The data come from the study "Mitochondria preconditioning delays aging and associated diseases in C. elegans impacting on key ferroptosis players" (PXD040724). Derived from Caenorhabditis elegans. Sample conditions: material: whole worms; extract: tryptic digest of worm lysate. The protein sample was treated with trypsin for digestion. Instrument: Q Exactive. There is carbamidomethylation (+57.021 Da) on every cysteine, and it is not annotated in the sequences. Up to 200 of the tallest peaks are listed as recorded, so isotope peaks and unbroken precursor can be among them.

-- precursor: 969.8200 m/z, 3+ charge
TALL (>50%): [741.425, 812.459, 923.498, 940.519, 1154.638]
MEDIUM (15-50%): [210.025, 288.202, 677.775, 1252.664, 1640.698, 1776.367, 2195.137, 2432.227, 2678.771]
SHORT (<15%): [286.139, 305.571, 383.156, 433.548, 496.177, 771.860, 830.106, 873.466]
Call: YSGYLEHVMETTTAGITIQAPQLDIR
Certainty: 90%
Error: -3.5 ppm | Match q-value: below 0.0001 | Species: Caenorhabditis elegans
Peak annotations:
288.202	y2
741.425	y6
812.459	y7
923.498	y8-NH3
940.519	y8
1154.638	y10
2195.137	y20